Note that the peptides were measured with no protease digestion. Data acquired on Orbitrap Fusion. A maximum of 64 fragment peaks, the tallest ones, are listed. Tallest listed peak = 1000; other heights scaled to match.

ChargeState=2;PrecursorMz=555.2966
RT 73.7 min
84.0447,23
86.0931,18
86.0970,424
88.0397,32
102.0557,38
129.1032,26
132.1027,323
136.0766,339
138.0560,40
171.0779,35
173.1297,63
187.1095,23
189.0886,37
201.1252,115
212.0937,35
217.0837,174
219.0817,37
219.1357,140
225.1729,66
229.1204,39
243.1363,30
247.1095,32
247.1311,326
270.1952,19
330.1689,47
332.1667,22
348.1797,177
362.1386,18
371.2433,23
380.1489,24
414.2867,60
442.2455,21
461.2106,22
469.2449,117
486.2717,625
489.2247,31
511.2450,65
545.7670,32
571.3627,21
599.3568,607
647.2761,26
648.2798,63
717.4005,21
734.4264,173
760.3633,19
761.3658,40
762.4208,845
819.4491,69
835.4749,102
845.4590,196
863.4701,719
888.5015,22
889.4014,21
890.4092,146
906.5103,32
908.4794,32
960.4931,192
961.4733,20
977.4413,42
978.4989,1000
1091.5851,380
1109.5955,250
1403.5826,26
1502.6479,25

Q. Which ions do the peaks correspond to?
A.
immonium L/I: 86.10
immonium D: 88.04
y1: 132.10
immonium Y: 136.08
internal TD-CO: 189.09
internal TD: 217.08
y2-H2O: 229.12
y2: 247.13
b2: 270.20
y3-H2O: 330.17
y3: 348.18
internal YTD-H2O: 362.14
b3: 371.24
internal YTD: 380.15
b4-NH3: 469.24
b4: 486.27
y4: 511.25
a5: 571.36
b5: 599.36
a6: 734.43
b6: 762.42
a7: 835.47
b7-H2O: 845.46
b7: 863.47
b8-H2O: 960.49
b8-NH3: 961.47
b8: 978.50
p: 1109.60

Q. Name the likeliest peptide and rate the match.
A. RITDLYTDL, probability 0.99
Likely co-fragmented peptide: AM(ox)IEGEIESL, charge 2, m/z 554.27; its peaks: b2 219.08, y2 219.14, b3 332.17, b4 461.21, b6 647.28, b7 760.36, b8 889.40